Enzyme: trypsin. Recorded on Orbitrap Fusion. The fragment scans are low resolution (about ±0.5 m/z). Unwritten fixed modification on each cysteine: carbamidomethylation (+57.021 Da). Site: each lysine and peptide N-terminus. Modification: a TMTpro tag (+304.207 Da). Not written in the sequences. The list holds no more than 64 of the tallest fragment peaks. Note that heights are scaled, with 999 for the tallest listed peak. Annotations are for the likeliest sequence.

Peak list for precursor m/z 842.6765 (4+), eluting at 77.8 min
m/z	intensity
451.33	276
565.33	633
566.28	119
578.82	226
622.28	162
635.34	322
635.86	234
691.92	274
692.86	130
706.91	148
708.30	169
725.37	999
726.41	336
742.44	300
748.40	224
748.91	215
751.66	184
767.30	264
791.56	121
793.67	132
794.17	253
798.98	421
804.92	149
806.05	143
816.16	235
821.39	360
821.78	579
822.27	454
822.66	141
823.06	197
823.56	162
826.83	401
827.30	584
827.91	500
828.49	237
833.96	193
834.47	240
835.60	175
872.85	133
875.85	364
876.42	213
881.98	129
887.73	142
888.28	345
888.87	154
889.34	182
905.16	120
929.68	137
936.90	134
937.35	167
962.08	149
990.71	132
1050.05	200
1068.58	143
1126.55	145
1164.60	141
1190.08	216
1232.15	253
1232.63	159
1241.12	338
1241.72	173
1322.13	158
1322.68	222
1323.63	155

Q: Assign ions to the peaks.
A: [(451.33, "y1+"), (565.33, "y2+"), (725.37, "y3+"), (888.28, "y4+"), (1232.63, "y7+"), (937.35, "y13++"), (1050.05, "y15++"), (578.82, "b7++"), (635.34, "b8++"), (691.92, "b9++"), (748.40, "b10++"), (804.92, "b11++"), (1068.58, "b16++"), (1126.55, "b17++"), (1190.08, "b18++"), (1322.13, "b20++"), (708.30, "y3-NH3+"), (566.28, "y2+ iso1"), (726.41, "y3+ iso1")]

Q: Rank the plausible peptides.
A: NLHNCVNIILLADHGM[Oxidation]DQTYCNK (secure)

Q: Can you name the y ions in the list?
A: y1, y2, y3, y4, y7, y13 and y15.

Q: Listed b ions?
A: b7, b8, b9, b10, b11, b16, b17, b18 and b20.

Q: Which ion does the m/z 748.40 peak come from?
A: Identity of m/z 748.40: b10++ - the first 10 residues (NLHNCVNIIL), charge 2+.

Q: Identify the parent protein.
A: Ectonucleotide pyrophosphatase/phosphodiesterase family member 3 (EGK_15350, G7MQD3), residues 360 to 382 (shared; other genes: 1).